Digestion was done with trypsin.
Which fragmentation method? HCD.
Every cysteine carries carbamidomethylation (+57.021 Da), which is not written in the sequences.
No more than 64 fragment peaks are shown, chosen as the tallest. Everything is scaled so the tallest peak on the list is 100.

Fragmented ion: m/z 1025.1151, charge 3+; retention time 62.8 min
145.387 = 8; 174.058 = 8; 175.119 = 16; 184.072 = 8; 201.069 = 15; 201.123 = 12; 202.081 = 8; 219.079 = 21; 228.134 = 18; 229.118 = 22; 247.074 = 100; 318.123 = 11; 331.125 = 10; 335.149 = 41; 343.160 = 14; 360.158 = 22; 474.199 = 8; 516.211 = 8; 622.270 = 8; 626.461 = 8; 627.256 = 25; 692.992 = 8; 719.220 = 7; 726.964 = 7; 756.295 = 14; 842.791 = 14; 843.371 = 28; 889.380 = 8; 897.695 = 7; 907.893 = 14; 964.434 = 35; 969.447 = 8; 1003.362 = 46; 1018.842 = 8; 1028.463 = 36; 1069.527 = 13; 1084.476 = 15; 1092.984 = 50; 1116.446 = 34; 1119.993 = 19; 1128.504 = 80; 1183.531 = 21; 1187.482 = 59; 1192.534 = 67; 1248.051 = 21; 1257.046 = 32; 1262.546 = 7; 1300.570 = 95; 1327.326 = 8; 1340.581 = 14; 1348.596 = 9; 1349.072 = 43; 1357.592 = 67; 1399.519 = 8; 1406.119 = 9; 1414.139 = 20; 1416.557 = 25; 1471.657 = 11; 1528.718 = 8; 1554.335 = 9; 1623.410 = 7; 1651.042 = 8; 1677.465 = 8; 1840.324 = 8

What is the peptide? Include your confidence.
MDLNSEQAEQLERINDALSCEYECR (0.99)

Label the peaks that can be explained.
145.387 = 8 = n/a; 174.058 = 8 = n/a; 175.119 = 16 = y1; 184.072 = 8 = internal-NS-18; 201.069 = 15 = n/a; 201.123 = 12 = internal-LS; 202.081 = 8 = internal-NS; 219.079 = 21 = a2; 228.134 = 18 = internal-LN; 229.118 = 22 = internal-DL; 247.074 = 100 = b2; 318.123 = 11 = y2-17; 331.125 = 10 = internal-NSE; 335.149 = 41 = y2; 343.160 = 14 = internal-DLN; 360.158 = 22 = b3; 474.199 = 8 = b4; 516.211 = 8 = n/a; 622.270 = 8 = n/a; 626.461 = 8 = n/a; 627.256 = 25 = y4; 692.992 = 8 = n/a; 719.220 = 7 = n/a; 726.964 = 7 = n/a; 756.295 = 14 = y5; 842.791 = 14 = n/a; 843.371 = 28 = y13(2+); 889.380 = 8 = b8; 897.695 = 7 = n/a; 907.893 = 14 = y14(2+); 964.434 = 35 = y15(2+); 969.447 = 8 = n/a; 1003.362 = 46 = y7; 1018.842 = 8 = n/a; 1028.463 = 36 = y16(2+); 1069.527 = 13 = n/a; 1084.476 = 15 = y17-17(2+); 1092.984 = 50 = y17(2+); 1116.446 = 34 = y8; 1119.993 = 19 = y18-17(2+); 1128.504 = 80 = y18(2+); 1183.531 = 21 = y19-18(2+); 1187.482 = 59 = y9; 1192.534 = 67 = y19(2+); 1248.051 = 21 = y20-18(2+); 1257.046 = 32 = y20(2+); 1262.546 = 7 = n/a; 1300.570 = 95 = y21(2+); 1327.326 = 8 = n/a; 1340.581 = 14 = n/a; 1348.596 = 9 = y22-18(2+); 1349.072 = 43 = y22-17(2+); 1357.592 = 67 = y22(2+); 1399.519 = 8 = y11-17; 1406.119 = 9 = n/a; 1414.139 = 20 = y23(2+); 1416.557 = 25 = y11; 1471.657 = 11 = y24(2+); 1528.718 = 8 = n/a; 1554.335 = 9 = n/a; 1623.410 = 7 = n/a; 1651.042 = 8 = n/a; 1677.465 = 8 = n/a; 1840.324 = 8 = n/a